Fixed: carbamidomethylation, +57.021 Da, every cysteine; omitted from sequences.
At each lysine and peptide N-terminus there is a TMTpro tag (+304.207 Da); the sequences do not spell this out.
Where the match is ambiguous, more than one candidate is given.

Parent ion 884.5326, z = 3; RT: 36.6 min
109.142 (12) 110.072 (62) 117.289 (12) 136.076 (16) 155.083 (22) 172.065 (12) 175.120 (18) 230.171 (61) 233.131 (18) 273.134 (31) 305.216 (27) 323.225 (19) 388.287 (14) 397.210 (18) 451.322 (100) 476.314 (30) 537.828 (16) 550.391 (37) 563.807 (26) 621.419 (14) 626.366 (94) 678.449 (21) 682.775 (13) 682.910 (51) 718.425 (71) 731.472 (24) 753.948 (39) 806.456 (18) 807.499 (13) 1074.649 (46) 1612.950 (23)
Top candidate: KVDNADLAAAPGLEQVK
Match confidence: strong
Modified residues: only the fixed ones
Chemical formula: C99[13C]21H202N24[15N]6O35
Precursor mass error: +10.7 ppm
Intensity explained: 60%
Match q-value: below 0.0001
Precursor neutral mass: 2650.576 Da
Residues whose order the peaks leave open: K1-D3, N4-D6, P11-L13
Explained peaks: 451.322 [y1], 550.391 [y2], 678.449 [y3], 807.499 [y4], 1074.649 [y7], 537.828 [y7++], 476.314 [b3++], 626.366 [b6++], 682.910 [b7++], 718.425 [b8++], 753.948 [b9++], 155.083 [int. PG], 397.210 [int. PGLE], 305.216 [tag ion]

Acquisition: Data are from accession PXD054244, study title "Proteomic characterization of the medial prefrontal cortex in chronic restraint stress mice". The biological material was derived from Mus musculus. Sample conditions: material: medial prefrontal cortex. The proteins had been digested by trypsin. The instrument in this experiment was Orbitrap Fusion Lumos.